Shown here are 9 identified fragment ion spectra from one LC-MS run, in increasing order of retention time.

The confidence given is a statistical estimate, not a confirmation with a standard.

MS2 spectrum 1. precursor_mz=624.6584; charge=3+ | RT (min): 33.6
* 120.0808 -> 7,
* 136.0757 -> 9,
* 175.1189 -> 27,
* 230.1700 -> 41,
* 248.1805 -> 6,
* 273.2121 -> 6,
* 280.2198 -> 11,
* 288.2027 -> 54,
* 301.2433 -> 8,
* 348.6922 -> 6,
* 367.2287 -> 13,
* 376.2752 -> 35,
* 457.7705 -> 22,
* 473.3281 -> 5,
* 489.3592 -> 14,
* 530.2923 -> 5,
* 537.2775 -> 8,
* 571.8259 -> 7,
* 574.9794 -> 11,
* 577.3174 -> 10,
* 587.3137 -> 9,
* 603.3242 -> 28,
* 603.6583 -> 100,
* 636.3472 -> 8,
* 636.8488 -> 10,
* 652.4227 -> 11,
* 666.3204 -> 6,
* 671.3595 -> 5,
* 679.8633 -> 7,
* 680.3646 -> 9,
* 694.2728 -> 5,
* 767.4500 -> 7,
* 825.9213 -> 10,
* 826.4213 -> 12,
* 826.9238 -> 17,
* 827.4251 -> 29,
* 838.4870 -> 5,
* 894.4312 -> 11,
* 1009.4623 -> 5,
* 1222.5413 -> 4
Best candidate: [+229.1629]-K[+229.1629]M[+15.9949]EDVEESFQR, probability 0.90
Modified residues: a TMT 6/10/11-plex tag on the N-terminus, a TMT 6/10/11-plex tag on K1 and oxidation on M2 | Share of listed intensity explained: 22% | Bond coverage: 5 of 10 | Measured neutral mass: 1870.953 Da
Identified fragments: imm F at 120.0808, y(1) at 175.1189, intact tag at 230.1700, y(4) at 537.2775, prec-CH4SO 3+ at 603.3242, y(5) at 666.3204, y(7) at 894.4312, y(8) at 1009.4623

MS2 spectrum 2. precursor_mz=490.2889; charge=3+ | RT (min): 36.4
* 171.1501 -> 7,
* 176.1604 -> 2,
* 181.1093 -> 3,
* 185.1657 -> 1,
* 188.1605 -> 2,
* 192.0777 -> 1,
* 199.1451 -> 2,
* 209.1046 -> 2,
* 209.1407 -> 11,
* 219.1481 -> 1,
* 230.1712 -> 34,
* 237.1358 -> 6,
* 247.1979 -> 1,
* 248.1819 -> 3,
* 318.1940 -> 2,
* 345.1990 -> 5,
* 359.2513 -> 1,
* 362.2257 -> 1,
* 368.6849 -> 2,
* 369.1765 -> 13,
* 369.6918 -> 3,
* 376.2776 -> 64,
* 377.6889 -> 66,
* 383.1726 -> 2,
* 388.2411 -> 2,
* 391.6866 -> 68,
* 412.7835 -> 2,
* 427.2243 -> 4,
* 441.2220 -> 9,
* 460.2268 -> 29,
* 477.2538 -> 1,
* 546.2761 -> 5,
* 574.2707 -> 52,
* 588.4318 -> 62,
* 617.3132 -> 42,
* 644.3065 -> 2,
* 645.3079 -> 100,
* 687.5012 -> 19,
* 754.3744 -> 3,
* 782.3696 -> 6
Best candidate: [+229.1629]-DDNAHVVLK[+229.1629], probability 0.99
Modified residues: a TMT 6/10/11-plex tag on the N-terminus and a TMT 6/10/11-plex tag on K9 | Share of listed intensity explained: 83% | Bond coverage: 7 of 8 | Measured neutral mass: 1467.845 Da
Identified fragments: internal VV-CO at 171.1501, internal AH-CO at 181.1093, internal VV at 199.1451, internal AH at 209.1046, internal HV-CO at 209.1407, intact tag at 230.1712, internal HV at 237.1358, b(1) at 345.1990, y(1)-NH3 at 359.2513, y(1) at 376.2776, b(5)-NH3 2+ at 383.1726, b(5) 2+ at 391.6866, y(5) 2+ at 412.7835, b(6) 2+ at 441.2220, b(2) at 460.2268, a(3) at 546.2761, b(3) at 574.2707, y(3) at 588.4318, a(4) at 617.3132, b(4) at 645.3079, y(4) at 687.5012, a(5) at 754.3744, b(5) at 782.3696

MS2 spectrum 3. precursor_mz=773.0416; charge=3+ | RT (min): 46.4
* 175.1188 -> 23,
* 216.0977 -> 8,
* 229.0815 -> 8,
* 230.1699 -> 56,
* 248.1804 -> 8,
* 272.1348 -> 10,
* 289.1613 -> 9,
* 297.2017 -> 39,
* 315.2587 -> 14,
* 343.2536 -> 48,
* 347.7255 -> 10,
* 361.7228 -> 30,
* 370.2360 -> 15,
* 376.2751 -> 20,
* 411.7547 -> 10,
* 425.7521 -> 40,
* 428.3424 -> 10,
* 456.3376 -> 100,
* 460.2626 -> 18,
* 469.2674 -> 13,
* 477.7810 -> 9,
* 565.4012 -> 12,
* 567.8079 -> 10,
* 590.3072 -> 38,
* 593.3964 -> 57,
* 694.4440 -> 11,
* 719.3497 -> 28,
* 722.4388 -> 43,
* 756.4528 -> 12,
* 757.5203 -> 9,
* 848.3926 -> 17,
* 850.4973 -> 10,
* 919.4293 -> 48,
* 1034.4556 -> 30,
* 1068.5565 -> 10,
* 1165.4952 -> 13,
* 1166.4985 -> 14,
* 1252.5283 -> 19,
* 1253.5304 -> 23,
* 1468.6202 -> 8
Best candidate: [+229.1629]-LIHEQSQSMDAEEGMINR, probability 0.99
Modified residues: a TMT 6/10/11-plex tag on the N-terminus | Share of listed intensity explained: 87% | Bond coverage: 15 of 17 | Measured neutral mass: 2316.103 Da
Identified fragments: y(1) at 175.1188, internal QS at 216.0977, intact tag at 230.1699, y(2)-NH3 at 272.1348, y(2) at 289.1613, b(3) 2+ at 297.2017, a(1) at 315.2587, b(1) at 343.2536, b(4) 2+ at 361.7228, b(5) 2+ at 425.7521, a(2) at 428.3424, b(2) at 456.3376, b(6)-H2O 2+ at 460.2626, b(6) 2+ at 469.2674, a(3) at 565.4012, b(8)-H2O 2+ at 567.8079, y(5) at 590.3072, b(3) at 593.3964, a(4) at 694.4440, y(6) at 719.3497, b(4) at 722.4388, y(7) at 848.3926, b(5) at 850.4973, y(8) at 919.4293, y(9) at 1034.4556, y(10) at 1165.4952, y(10) iso1 at 1166.4985, y(11) at 1252.5283, y(11) iso1 at 1253.5304

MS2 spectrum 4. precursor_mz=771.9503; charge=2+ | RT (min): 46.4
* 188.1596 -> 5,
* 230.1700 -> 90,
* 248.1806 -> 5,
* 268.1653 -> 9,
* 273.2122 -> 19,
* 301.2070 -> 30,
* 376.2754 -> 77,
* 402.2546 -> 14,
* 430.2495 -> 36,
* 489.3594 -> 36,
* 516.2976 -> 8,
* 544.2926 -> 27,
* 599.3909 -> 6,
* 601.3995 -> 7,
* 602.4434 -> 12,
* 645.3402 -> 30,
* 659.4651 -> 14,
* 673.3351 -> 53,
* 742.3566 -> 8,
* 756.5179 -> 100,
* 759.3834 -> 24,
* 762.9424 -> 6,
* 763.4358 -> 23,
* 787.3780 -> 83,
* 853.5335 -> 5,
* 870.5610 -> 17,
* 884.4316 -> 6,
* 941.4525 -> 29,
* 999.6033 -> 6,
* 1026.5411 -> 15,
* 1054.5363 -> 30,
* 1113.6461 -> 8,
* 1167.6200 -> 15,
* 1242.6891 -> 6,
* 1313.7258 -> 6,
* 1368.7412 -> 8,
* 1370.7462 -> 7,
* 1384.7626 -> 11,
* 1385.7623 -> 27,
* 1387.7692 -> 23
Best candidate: [+229.1629]-AENENPGLIK[+229.1629], probability 0.99
Modified residues: a TMT 6/10/11-plex tag on the N-terminus and a TMT 6/10/11-plex tag on K10 | Share of listed intensity explained: 88% | Bond coverage: 9 of 9 | Measured neutral mass: 1541.886 Da
Identified fragments: intact tag at 230.1700, internal PGL at 268.1653, a(1) at 273.2122, b(1) at 301.2070, y(1) at 376.2754, a(2) at 402.2546, b(2) at 430.2495, y(2) at 489.3594, a(3) at 516.2976, b(3) at 544.2926, y(3) at 602.4434, a(4) at 645.3402, y(4) at 659.4651, b(4) at 673.3351, y(5) at 756.5179, a(5) at 759.3834, prec-H2O 2+ at 762.9424, prec-NH3 2+ at 763.4358, b(5) at 787.3780, y(6)-NH3 at 853.5335, y(6) at 870.5610, b(6) at 884.4316, b(7) at 941.4525, y(7) at 999.6033, a(8) at 1026.5411, b(8) at 1054.5363, y(8) at 1113.6461, b(9) at 1167.6200, y(9) at 1242.6891

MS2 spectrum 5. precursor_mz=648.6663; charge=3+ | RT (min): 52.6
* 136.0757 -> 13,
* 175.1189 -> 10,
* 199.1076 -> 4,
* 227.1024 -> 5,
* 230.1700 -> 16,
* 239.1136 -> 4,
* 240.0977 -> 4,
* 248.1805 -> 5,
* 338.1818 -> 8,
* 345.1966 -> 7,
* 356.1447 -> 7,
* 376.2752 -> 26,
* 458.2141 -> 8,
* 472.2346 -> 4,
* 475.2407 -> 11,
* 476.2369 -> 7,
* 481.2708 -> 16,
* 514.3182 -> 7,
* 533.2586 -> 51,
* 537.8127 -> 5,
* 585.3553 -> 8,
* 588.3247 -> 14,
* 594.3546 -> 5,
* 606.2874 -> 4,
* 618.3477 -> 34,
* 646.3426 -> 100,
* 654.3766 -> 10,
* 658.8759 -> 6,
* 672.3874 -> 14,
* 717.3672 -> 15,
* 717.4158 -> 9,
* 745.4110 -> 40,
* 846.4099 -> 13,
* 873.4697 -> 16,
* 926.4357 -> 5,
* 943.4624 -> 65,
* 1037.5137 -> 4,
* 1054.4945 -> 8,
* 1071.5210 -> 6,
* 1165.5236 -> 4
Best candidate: [+229.1629]-DMGLVQQPEEIHYR, probability 0.99
Modified residues: a TMT 6/10/11-plex tag on the N-terminus | Share of listed intensity explained: 80% | Bond coverage: 13 of 13 | Measured neutral mass: 1942.977 Da
Identified fragments: imm Y at 136.0757, y(1) at 175.1189, internal PE-CO at 199.1076, internal PE at 227.1024, intact tag at 230.1700, y(2) at 338.1818, b(1) at 345.1966, internal PEE at 356.1447, y(3)-NH3 at 458.2141, y(7) 2+ at 472.2346, y(3) at 475.2407, b(2) at 476.2369, b(3) at 533.2586, y(4) at 588.3247, internal PEEIH at 606.2874, a(4) at 618.3477, b(4) at 646.3426, y(5) at 717.3672, a(5) at 717.4158, b(5) at 745.4110, y(6) at 846.4099, b(6) at 873.4697, y(7)-NH3 at 926.4357, y(7) at 943.4624, y(8)-NH3 at 1054.4945, y(8) at 1071.5210

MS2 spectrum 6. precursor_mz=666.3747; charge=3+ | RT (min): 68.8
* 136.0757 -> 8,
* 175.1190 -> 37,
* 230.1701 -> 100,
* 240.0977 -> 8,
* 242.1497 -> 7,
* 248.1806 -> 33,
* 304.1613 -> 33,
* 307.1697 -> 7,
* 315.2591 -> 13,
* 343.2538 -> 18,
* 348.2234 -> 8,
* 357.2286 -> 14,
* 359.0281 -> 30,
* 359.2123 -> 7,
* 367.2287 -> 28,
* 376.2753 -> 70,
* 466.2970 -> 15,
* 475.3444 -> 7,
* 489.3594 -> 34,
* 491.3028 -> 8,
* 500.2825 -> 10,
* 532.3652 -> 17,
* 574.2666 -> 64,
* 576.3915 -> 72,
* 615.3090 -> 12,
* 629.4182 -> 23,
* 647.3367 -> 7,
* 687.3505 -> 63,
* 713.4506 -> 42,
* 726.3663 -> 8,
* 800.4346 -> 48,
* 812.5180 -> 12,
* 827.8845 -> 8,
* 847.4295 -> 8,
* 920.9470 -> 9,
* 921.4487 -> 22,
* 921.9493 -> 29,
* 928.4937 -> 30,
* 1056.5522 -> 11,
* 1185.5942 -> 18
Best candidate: [+229.1629]-DNDILQQEVHSLK[+229.1629], probability 0.99
Modified residues: a TMT 6/10/11-plex tag on the N-terminus and a TMT 6/10/11-plex tag on K13 | Share of listed intensity explained: 59% | Bond coverage: 10 of 12 | Measured neutral mass: 1996.102 Da
Identified fragments: intact tag at 230.1701, internal LQ at 242.1497, y(4)-H2O 2+ at 348.2234, y(4) 2+ at 357.2286, y(1) at 376.2753, y(2) at 489.3594, b(3) at 574.2666, y(3) at 576.3915, b(4) at 687.3505, y(4) at 713.4506, b(5) at 800.4346, y(5) at 812.5180, b(6) at 928.4937, b(7) at 1056.5522, b(8) at 1185.5942

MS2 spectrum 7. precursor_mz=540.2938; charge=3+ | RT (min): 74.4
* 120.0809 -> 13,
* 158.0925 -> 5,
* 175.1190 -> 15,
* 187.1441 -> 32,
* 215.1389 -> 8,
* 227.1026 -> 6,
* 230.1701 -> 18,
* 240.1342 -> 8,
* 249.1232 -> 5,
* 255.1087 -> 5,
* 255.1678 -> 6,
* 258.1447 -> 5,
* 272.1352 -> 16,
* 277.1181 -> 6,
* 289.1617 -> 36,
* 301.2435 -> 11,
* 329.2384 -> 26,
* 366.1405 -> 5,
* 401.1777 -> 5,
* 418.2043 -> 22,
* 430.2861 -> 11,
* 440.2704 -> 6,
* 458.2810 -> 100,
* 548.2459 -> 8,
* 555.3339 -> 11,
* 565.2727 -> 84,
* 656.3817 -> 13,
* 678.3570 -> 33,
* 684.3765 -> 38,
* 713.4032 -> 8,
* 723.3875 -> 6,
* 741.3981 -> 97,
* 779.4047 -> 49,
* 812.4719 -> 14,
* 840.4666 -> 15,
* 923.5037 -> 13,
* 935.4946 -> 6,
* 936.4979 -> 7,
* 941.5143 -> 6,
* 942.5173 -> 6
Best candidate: [+229.1629]-VEPEGVTLFENR, probability 0.99
Modified residues: a TMT 6/10/11-plex tag on the N-terminus | Share of listed intensity explained: 98% | Bond coverage: 11 of 11 | Measured neutral mass: 1617.860 Da
Identified fragments: imm F at 120.0809, y(1)-NH3 at 158.0925, y(1) at 175.1190, internal TL-CO at 187.1441, internal TL at 215.1389, internal EP at 227.1026, intact tag at 230.1701, internal GVT-H2O at 240.1342, internal FE-CO at 249.1232, internal GVT at 258.1447, y(2)-NH3 at 272.1352, internal FE at 277.1181, y(2) at 289.1617, a(1) at 301.2435, b(1) at 329.2384, y(3)-NH3 at 401.1777, y(3) at 418.2043, a(2) at 430.2861, b(2)-H2O at 440.2704, b(2) at 458.2810, y(4)-NH3 at 548.2459, b(3) at 555.3339, y(4) at 565.2727, a(4) at 656.3817, y(5) at 678.3570, b(4) at 684.3765, a(5) at 713.4032, b(5)-H2O at 723.3875, b(5) at 741.3981, y(6) at 779.4047, a(6) at 812.4719, b(6) at 840.4666, b(7)-H2O at 923.5037, y(8) at 935.4946, y(8) iso1 at 936.4979, b(7) at 941.5143, b(7) iso1 at 942.5173

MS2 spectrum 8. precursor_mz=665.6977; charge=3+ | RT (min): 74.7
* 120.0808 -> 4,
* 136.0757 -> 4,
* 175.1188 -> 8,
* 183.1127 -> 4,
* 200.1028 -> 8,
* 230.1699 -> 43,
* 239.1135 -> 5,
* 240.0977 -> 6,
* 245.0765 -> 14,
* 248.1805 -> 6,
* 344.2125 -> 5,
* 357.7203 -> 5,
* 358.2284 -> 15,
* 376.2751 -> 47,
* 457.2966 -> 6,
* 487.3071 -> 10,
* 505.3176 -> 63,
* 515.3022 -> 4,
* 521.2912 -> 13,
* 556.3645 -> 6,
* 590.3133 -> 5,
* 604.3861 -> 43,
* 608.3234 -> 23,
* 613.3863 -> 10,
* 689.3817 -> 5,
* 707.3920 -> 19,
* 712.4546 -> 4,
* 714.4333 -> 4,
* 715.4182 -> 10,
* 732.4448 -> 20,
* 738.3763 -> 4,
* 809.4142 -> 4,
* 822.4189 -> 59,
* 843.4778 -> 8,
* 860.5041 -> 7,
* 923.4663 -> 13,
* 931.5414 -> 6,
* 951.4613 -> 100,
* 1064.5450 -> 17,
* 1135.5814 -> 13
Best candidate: [+229.1629]-QYSVDEIAQQVEK[+229.1629], probability 0.99
Modified residues: a TMT 6/10/11-plex tag on the N-terminus and a TMT 6/10/11-plex tag on K13 | Share of listed intensity explained: 88% | Bond coverage: 12 of 12 | Measured neutral mass: 1994.071 Da
Identified fragments: imm Y at 136.0757, internal AQ at 200.1028, intact tag at 230.1699, internal DE at 245.0765, y(4)-H2O 2+ at 357.7203, b(1) at 358.2284, y(1) at 376.2751, y(2)-H2O at 487.3071, y(2) at 505.3176, b(2) at 521.2912, b(3)-H2O at 590.3133, y(3) at 604.3861, b(3) at 608.3234, b(4)-H2O at 689.3817, b(4) at 707.3920, y(4)-H2O at 714.4333, y(4)-NH3 at 715.4182, y(4) at 732.4448, b(5) at 822.4189, y(5)-NH3 at 843.4778, y(5) at 860.5041, a(6) at 923.4663, y(6) at 931.5414, b(6) at 951.4613, b(7) at 1064.5450, b(8) at 1135.5814

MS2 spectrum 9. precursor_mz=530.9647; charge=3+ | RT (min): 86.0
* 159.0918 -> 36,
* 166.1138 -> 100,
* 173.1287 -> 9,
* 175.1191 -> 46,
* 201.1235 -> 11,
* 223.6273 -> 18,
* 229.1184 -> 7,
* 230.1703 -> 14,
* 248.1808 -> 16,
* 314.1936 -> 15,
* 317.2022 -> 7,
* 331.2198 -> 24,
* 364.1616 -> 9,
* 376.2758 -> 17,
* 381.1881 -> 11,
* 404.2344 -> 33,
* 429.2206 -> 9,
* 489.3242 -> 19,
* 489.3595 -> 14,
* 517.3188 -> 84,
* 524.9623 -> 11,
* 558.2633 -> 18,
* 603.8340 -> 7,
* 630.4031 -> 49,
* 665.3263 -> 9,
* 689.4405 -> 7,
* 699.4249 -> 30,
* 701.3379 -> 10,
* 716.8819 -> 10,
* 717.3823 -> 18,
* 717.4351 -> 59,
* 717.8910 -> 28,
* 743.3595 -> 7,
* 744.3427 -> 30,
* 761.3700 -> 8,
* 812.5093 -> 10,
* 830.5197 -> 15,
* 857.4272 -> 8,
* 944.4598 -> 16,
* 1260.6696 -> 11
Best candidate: [+229.1629]-SSLLSLWEDRR, probability 0.99
Modified residues: a TMT 6/10/11-plex tag on the N-terminus | Share of listed intensity explained: 83% | Bond coverage: 9 of 10 | Measured neutral mass: 1589.872 Da
Identified fragments: imm W at 159.0918, y(2) 2+ at 166.1138, internal SL-CO at 173.1287, y(1) at 175.1191, internal SL at 201.1235, y(3) 2+ at 223.6273, intact tag at 230.1703, y(2)-NH3 at 314.1936, b(1) at 317.2022, y(2) at 331.2198, y(5) 2+ at 381.1881, b(2) at 404.2344, y(3)-NH3 at 429.2206, a(3) at 489.3242, b(3) at 517.3188, prec-H2O 3+ at 524.9623, y(4)-NH3 at 558.2633, b(4) at 630.4031, a(5) at 689.4405, b(5)-H2O at 699.4249, b(5) at 717.4351, y(5)-H2O at 743.3595, y(5)-NH3 at 744.3427, y(5) at 761.3700, b(6)-H2O at 812.5093, b(6) at 830.5197, y(6)-NH3 at 857.4272, y(7)-NH3 at 944.4598, b(9) at 1260.6696

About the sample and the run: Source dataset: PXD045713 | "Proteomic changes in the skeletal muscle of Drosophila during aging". The origin of the sample is Drosophila melanogaster. The sample: run type: fraction series; strain: w1118; material: thorax (skeletal muscle), male; mixed conditions: age 1 week and 8 weeks; fraction: 9. Digestion was done with trypsin. Data were collected with HCD fragmentation on Orbitrap Fusion.